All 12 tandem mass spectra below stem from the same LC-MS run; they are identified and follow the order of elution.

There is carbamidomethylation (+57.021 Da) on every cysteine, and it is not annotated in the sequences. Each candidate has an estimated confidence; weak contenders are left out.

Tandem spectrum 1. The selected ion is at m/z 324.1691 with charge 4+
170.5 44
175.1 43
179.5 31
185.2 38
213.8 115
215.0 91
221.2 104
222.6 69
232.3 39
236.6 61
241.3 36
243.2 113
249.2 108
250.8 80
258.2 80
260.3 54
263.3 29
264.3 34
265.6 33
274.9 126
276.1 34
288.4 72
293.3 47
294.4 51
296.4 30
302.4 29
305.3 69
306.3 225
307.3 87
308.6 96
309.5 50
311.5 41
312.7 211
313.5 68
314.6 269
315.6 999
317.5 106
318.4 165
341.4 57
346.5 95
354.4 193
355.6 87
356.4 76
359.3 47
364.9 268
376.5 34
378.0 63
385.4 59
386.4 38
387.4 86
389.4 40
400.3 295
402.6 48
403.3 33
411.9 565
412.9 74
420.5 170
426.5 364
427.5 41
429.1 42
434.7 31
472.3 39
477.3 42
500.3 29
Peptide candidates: {"DHSPQLDVNLR": 0.90}
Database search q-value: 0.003
Species: Mus musculus
Stretches of unproven order: D1-L6, D7-L10
Peaks accounted for: {"175.1": "y1", "308.6": "y5++"}

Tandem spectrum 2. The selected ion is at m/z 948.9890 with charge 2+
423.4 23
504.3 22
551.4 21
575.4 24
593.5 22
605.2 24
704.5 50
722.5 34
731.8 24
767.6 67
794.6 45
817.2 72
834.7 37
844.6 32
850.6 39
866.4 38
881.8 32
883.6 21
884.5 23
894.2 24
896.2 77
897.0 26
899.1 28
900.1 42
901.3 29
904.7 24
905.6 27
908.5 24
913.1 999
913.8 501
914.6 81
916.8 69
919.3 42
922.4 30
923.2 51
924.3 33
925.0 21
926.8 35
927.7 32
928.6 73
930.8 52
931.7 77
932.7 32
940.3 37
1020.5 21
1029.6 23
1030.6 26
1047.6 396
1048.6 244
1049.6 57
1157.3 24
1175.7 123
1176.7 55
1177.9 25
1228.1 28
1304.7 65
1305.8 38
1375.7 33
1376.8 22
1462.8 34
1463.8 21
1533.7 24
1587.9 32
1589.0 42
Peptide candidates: {"TYVASAEKPGVNEQLYK": 0.99}
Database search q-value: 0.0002
Species: Mus musculus
Stretches of unproven order: T1-A4, P9-E13, Y16-K17
Peaks accounted for: {"423.4": "y3", "551.4": "y4", "1047.6": "y9", "1175.7": "y10", "1304.7": "y11", "1375.7": "y12", "1462.8": "y13", "593.5": "b6", "722.5": "b7", "850.6": "b8", "1587.9": "b15", "1029.6": "y9-H2O", "1030.6": "y9-NH3", "504.3": "b5-H2O", "575.4": "b6-H2O", "704.5": "b7-H2O", "1048.6": "y9 M+1", "1176.7": "y10 M+1", "1305.8": "y11 M+1", "1376.8": "y12 M+1", "1463.8": "y13 M+1"}

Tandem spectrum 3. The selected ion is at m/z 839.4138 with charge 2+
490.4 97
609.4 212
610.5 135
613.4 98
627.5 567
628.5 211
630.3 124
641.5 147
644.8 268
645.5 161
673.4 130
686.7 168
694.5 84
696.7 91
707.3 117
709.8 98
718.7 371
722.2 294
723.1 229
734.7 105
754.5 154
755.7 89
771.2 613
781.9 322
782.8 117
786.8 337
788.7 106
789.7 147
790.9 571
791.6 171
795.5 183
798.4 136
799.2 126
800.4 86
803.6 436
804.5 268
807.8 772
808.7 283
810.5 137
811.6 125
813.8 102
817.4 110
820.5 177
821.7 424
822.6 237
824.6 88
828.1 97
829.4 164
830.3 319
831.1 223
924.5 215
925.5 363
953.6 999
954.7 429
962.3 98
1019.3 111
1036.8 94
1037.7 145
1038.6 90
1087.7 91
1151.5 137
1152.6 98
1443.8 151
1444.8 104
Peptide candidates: {"LEFHNIETGIM[Oxidation]TEK": 0.90}
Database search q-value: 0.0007
Stretches of unproven order: L1-E2, F3-H4, G9-K14
Peaks accounted for: {"694.5": "y6", "795.5": "y7", "924.5": "y8", "1037.7": "y9", "1151.5": "y10", "718.7": "y12++", "641.5": "b5", "754.5": "b6", "613.4": "a5", "830.3": "precursor-H2O++", "755.7": "b6 M+1", "1038.6": "y9 M+1", "1152.6": "y10 M+1"}

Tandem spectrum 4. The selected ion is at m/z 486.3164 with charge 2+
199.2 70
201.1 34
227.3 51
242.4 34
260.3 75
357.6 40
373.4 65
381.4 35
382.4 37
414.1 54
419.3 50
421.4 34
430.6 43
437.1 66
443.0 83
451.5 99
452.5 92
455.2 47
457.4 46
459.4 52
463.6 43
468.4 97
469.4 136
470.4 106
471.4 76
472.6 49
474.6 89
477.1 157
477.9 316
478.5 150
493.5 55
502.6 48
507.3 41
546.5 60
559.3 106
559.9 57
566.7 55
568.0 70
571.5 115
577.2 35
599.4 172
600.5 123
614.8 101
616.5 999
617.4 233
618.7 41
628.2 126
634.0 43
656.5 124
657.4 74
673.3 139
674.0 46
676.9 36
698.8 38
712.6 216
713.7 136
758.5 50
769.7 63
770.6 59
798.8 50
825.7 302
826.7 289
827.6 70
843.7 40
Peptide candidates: {"RLSLELLK": 0.95}
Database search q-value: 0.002
Species: Mus musculus
Stretches of unproven order: R1-L4
Peaks accounted for: {"260.3": "y2", "373.4": "y3", "502.6": "y4", "599.4": "b5", "712.6": "b6", "825.7": "b7", "571.5": "a5"}

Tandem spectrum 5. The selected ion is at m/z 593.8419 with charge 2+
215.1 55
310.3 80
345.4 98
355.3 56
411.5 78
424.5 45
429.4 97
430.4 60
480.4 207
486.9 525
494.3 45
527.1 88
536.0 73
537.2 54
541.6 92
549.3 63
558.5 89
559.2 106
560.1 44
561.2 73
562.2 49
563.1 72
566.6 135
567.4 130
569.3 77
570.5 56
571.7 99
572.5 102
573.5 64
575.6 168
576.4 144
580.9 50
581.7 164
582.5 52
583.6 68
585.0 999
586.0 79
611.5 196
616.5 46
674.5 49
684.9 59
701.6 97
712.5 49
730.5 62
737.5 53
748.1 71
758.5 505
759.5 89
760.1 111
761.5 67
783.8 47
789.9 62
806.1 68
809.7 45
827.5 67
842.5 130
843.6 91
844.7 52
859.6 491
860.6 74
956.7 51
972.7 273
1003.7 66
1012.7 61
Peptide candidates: {"LTITGENLGLR": 0.99}
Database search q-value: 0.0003
Species: Mus musculus
Stretches of unproven order: L1-T2, N7-L8, G9-L10
Peaks accounted for: {"345.4": "y3", "572.5": "y5", "701.6": "y6", "758.5": "y7", "859.6": "y8", "972.7": "y9", "486.9": "y9++", "429.4": "b4", "842.5": "b8", "1012.7": "b10", "310.3": "b3-H2O", "411.5": "b4-H2O", "712.5": "b7-NH3", "585.0": "precursor-H2O++", "759.5": "y7 M+1", "843.6": "b8 M+1", "860.6": "y8 M+1"}

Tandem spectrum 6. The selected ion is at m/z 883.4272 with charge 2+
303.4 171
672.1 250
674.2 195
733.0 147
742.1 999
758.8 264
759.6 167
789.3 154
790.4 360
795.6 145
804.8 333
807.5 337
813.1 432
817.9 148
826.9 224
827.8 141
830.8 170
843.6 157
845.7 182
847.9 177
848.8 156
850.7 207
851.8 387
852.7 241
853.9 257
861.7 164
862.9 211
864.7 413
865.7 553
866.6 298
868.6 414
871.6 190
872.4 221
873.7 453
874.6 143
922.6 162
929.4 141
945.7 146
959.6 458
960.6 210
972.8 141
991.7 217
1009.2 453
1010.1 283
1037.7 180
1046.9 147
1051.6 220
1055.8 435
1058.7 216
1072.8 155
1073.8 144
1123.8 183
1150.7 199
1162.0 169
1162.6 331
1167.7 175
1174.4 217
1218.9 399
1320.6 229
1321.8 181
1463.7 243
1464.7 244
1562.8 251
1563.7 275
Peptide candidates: {"SATDADM[Oxidation]VNSGWLVVGK": 0.99}
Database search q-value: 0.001
Species: Mus musculus
Stretches of unproven order: S1-A2, T3-M7, S10-V14, G16-K17
Peaks accounted for: {"303.4": "y3", "845.7": "y8", "959.6": "y9", "1058.7": "y10", "804.8": "y15++", "807.5": "b8", "1463.7": "b14", "1562.8": "b15", "960.6": "y9 M+1", "1464.7": "b14 M+1", "1563.7": "b15 M+1"}

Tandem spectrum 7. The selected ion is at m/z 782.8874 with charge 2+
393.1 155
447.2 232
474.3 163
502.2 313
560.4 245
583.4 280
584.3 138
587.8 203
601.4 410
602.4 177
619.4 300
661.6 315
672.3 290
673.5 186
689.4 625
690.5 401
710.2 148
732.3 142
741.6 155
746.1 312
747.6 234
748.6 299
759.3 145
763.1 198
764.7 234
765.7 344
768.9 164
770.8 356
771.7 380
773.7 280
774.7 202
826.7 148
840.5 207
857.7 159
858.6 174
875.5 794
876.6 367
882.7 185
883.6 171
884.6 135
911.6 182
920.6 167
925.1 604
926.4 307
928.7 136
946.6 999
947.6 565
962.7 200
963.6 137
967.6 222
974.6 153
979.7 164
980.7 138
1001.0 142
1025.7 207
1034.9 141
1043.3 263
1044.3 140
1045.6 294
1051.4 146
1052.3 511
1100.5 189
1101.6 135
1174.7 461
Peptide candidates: {"EENFVASVELWNK": 0.99}
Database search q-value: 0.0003
Species: Mus musculus
Stretches of unproven order: E1-F4, S7-V8, W11-K13
Peaks accounted for: {"447.2": "y3", "560.4": "y4", "689.4": "y5", "875.5": "y7", "946.6": "y8", "1045.6": "y9", "619.4": "b5", "502.2": "b4-H2O", "601.4": "b5-H2O", "672.3": "b6-H2O", "759.3": "b7-H2O", "1100.5": "b10-H2O", "876.6": "y7 M+1", "947.6": "y8 M+1"}

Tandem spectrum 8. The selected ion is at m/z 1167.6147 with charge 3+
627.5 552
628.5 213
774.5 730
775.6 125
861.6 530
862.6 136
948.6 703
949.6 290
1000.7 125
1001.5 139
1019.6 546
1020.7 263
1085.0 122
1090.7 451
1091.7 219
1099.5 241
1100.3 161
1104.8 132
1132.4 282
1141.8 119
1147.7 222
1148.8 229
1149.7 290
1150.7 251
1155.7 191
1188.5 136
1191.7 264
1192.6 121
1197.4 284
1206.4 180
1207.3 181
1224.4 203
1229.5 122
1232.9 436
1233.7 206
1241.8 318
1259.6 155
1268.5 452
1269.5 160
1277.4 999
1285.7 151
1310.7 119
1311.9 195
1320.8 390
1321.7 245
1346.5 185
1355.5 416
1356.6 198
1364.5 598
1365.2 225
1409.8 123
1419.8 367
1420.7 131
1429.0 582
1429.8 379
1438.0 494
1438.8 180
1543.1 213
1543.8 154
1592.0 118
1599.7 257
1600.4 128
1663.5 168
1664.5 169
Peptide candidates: {"SLRPGGSTGLGSGSAAPAAATAASAELTAASSFPLLER": 0.90}
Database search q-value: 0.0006
Species: Mus musculus
Stretches of unproven order: S1-G11, S12-A15, A16-A23, S24-L27, P34-L35, E37-R38
Peaks accounted for: {"627.5": "y5", "774.5": "y6", "861.6": "y7", "948.6": "y8", "1019.6": "y9", "1090.7": "y10", "1191.7": "y11", "1592.0": "y15", "1259.6": "y27++", "1285.7": "b15", "1155.7": "b27++", "1206.4": "b28++", "1241.8": "b29++", "1277.4": "b30++", "1320.8": "b31++", "1364.5": "b32++", "1438.0": "b33++", "1543.1": "b35++", "1599.7": "b36++", "1207.3": "y26-H2O++", "1197.4": "b28-H2O++", "1232.9": "b29-H2O++", "1311.9": "b31-H2O++", "1429.0": "b33-H2O++", "628.5": "y5 M+1", "775.6": "y6 M+1", "862.6": "y7 M+1", "949.6": "y8 M+1", "1020.7": "y9 M+1", "1091.7": "y10 M+1", "1192.6": "y11 M+1"}

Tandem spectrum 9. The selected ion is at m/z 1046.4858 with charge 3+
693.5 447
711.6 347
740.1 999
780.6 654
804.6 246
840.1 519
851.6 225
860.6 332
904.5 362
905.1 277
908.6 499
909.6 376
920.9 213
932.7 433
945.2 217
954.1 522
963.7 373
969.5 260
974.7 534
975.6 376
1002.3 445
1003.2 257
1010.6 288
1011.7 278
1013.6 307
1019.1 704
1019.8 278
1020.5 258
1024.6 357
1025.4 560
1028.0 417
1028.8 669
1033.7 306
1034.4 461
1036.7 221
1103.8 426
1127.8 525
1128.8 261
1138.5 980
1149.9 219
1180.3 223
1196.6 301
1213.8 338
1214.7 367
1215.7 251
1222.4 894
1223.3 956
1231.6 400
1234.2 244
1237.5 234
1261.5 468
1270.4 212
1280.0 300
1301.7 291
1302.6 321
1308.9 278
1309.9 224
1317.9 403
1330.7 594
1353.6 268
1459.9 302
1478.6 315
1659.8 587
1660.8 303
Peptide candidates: {"GITTMIEGELGEVEAEGPSVTEGASSQSSER": 0.99}
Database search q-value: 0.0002
Species: Mus musculus
Stretches of unproven order: G1-M5, G8-E9, L10-E12, G17-S19, T21-E22, S26-R31
Peaks accounted for: {"693.5": "y6", "780.6": "y7", "851.6": "y8", "908.6": "y9", "1138.5": "y11", "1237.5": "y12", "1478.6": "y15", "740.1": "y15++", "804.6": "y16++", "840.1": "y17++", "904.5": "y18++", "954.1": "y19++", "1103.8": "y22++", "1196.6": "y24++", "1261.5": "y25++", "1317.9": "y26++", "932.7": "b9", "1231.6": "b12", "1459.9": "b14", "1659.8": "b16", "1223.3": "b25++", "1020.5": "y10-NH3", "945.2": "y19-H2O++", "1308.9": "y26-H2O++", "1330.7": "b13 or b27++", "1660.8": "b16 M+1"}

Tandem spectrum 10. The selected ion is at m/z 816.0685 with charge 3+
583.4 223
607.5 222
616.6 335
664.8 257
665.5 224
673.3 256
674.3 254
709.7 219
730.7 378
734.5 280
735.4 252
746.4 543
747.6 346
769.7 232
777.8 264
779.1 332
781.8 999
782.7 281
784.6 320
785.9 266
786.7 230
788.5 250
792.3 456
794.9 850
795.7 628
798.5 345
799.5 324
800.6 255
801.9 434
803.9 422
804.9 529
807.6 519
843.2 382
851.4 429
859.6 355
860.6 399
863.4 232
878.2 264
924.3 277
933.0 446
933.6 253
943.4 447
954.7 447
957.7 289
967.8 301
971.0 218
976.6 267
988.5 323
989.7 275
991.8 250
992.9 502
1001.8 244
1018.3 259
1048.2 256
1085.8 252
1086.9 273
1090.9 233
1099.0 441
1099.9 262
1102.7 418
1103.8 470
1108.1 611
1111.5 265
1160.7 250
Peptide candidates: {"LHATEFNM[Oxidation]LSALNEIYSYVSK": 0.90}
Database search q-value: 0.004
Species: Mus musculus
Stretches of unproven order: L1-H2, A3-S10, S17-K21
Peaks accounted for: {"583.4": "y5", "746.4": "y6", "859.6": "y7", "988.5": "y8", "1102.7": "y9", "1099.0": "y19++", "1160.7": "b10", "616.6": "b11++", "673.3": "b12++", "851.4": "b15++", "607.5": "b11-H2O++"}

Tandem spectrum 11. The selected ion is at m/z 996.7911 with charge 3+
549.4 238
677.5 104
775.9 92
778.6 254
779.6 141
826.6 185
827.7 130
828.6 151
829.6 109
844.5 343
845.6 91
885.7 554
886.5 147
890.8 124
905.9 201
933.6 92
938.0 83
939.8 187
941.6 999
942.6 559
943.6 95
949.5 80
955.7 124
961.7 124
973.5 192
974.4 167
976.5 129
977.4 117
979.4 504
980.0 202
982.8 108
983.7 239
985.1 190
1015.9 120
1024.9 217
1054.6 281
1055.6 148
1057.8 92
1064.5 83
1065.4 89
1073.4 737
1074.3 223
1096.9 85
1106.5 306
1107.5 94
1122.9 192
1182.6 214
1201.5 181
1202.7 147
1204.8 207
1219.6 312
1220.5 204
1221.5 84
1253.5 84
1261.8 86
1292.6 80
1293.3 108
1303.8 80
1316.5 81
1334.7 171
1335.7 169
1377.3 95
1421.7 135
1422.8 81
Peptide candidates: {"AFTFDYVFDIDSQQEQIYTQCIEK": 0.99}
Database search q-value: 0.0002
Species: Mus musculus
Stretches of unproven order: A1-F4, D5-Y6, F8-D9, S12-E15, C21-K24
Peaks accounted for: {"549.4": "y4", "677.5": "y5", "778.6": "y6", "941.6": "y7", "1054.6": "y8", "1182.6": "y9", "885.7": "y14++", "1073.4": "y17++", "1122.9": "y18++", "1261.8": "y20++", "844.5": "b7", "1106.5": "b9", "1219.6": "b10", "1334.7": "b11", "1421.7": "b12 or b23++", "779.6": "y6 M+1", "845.6": "b7 M+1", "942.6": "y7 M+1", "1055.6": "y8 M+1", "1107.5": "b9 M+1", "1220.5": "b10 M+1", "1335.7": "b11 M+1"}

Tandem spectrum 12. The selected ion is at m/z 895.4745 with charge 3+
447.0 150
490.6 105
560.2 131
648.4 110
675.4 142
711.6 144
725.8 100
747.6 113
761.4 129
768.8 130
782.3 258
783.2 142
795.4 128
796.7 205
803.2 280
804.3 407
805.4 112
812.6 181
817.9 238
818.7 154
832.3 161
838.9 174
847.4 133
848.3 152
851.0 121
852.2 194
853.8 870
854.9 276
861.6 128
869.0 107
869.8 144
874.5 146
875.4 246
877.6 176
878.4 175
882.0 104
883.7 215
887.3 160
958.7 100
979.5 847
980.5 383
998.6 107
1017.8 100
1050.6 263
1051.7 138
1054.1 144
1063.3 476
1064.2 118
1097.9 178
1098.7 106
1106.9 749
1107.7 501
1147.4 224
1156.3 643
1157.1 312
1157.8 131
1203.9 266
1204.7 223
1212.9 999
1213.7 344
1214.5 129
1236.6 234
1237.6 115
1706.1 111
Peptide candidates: {"LFLVSPLVISHEIDAASPFWEASR": 0.99}
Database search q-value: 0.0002
Species: Mus musculus
Stretches of unproven order: L1-F2, P6-V8, S10-E12, D14-A15, W20-R24
Peaks accounted for: {"648.4": "y5", "795.4": "y6", "447.0": "y7++", "979.5": "y8", "1050.6": "y9", "1236.6": "y11", "675.4": "y12++", "852.2": "y15++", "1063.3": "y19++", "1106.9": "y20++", "1156.3": "y21++", "1212.9": "y22++", "560.2": "b5", "869.8": "b8", "817.9": "b15++", "1706.1": "b16", "853.8": "b16++", "874.5": "y7-H2O", "875.4": "y7-NH3", "980.5": "y8 M+1", "1237.6": "y11 M+1"}

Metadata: The sample is from Mus musculus. The sample: run type: fraction series; material: brain; extract: whole proteome, in-gel tryptic digest; fraction: 3. Digestion of the proteins employed trypsin. Run on LTQ Orbitrap, fragmented with CID. Fragment masses are of low resolution, good to about 0.5 m/z.